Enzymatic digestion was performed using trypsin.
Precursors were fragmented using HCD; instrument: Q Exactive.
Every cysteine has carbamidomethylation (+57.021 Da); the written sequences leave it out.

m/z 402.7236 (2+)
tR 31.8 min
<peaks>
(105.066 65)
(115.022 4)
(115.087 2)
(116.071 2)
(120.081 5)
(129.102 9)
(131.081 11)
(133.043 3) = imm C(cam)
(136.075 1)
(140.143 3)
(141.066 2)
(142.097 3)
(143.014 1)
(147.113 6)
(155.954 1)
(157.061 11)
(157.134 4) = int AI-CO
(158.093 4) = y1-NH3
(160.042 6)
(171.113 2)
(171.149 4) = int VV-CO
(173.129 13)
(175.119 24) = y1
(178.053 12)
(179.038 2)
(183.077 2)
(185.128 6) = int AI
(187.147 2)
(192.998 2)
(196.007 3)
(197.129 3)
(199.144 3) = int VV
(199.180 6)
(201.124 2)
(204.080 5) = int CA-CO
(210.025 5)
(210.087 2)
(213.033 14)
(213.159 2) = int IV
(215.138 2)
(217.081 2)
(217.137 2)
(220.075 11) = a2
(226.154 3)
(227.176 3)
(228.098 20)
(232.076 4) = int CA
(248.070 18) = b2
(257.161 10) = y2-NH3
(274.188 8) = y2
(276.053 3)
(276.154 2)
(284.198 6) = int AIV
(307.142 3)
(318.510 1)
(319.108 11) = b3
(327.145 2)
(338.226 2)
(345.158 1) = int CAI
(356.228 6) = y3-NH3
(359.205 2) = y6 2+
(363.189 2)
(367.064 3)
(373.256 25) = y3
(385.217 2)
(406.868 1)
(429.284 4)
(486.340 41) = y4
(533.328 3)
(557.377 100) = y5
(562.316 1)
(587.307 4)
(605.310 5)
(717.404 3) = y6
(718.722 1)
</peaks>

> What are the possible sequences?
SCAIVVR
Est. probability: 0.99

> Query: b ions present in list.
b2 and b3.

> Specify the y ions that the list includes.
y1, y2, y3, y4, y5 and y6.

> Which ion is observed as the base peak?
For m/z 557.377, the assignment is y5: the last 5 residues (AIVVR), charge 1+.

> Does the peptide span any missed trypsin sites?
Count: 0.